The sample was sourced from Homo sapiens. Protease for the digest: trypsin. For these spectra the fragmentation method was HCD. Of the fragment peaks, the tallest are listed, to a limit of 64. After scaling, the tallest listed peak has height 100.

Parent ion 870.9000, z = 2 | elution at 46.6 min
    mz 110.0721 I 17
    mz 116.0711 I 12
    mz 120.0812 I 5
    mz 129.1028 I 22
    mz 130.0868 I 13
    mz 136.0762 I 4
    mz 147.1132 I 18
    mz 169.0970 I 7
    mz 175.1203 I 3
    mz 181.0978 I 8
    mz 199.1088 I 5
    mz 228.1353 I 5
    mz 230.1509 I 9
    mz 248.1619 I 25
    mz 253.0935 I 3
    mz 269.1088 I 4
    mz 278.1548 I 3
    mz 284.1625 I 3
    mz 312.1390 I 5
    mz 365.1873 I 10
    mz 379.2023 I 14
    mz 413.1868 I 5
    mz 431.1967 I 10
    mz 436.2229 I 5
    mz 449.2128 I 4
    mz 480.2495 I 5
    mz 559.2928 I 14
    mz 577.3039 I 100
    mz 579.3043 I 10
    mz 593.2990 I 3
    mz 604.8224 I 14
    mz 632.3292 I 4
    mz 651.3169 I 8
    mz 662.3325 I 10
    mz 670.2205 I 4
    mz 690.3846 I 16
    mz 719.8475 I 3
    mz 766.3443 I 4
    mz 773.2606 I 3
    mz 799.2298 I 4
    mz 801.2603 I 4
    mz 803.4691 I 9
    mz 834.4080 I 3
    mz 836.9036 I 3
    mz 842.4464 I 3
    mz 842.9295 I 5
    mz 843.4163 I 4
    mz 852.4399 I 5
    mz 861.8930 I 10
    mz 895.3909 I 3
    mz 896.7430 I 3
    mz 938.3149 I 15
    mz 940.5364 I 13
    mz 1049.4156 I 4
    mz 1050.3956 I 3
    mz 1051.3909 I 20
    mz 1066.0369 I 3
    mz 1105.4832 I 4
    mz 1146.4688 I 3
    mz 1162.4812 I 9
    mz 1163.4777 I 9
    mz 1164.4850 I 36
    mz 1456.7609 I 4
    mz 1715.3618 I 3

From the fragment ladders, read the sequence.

The precursor ion (m/z 870.9000, charge 2+) has a neutral mass of 1739.785 Da.

y-ion series, C-terminus onward, starting at 19.018 (water plus a proton):
y1 147.1132: +128.0954 = K
y2 248.1619: +101.0487 = T
y3 379.2023: +131.0404 = M
y4 480.2495: +101.0472 = T
y5 577.3039: +97.0544 = P
y6 690.3846: +113.0807 = L/I
y7 803.4691: +113.0845 = L/I
y8 940.5364: +137.0673 = H
From the final y ion to the full peptide (MH+): 800.26 = a gap, not read here

The b ions, taken from the N-terminus, build up from a proton (1.007):
b ion 670.2205: +669.2132 = a gap, not read here
b ion 801.2603: +131.0398 = M
b ion 938.3149: +137.0546 = H
b ion 1051.3909: +113.0760 = L/I
b ion 1164.4850: +113.0941 = L/I

Putting the steps together: <gap 669.2132>MHLLPTMTK. This is not a full sequence. L stands for leucine or isoleucine, which have the same mass.

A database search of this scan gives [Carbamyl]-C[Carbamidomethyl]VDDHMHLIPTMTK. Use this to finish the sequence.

The gap of 669.2132 is [Carbamyl]-C[Carbamidomethyl]VDDH, calculated 669.218.
Its calculated mass is 1739.779 Da, and the precursor gives 1739.785.

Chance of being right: 99%
Peak labels:
- y5, 577.3039
- b9, 1164.4850
- y2, 248.1619
- y1-H2O, 129.1028
- b8, 1051.3909
- y1, 147.1132
- Imm-H, 110.0721
- y6, 690.3846
- b7, 938.3149
- y3, 379.2023
- y5-H2O, 559.2928
- y10^2, 604.8224
- y8, 940.5364
- y1-NH3, 130.0868
- y11^2, 662.3325
- precursor-H2O^2, 861.8930
- PTMT internal, 431.1967
- y7, 803.4691
- y2-H2O, 230.1509
- PT-H2O internal, 181.0978
- y4, 480.2495
- PT internal, 199.1088
- b6, 801.2603
- b5, 670.2205
- HM internal, 269.1088
- DH internal, 253.0935
- y12^2, 719.8475
- b9-H2O, 1146.4688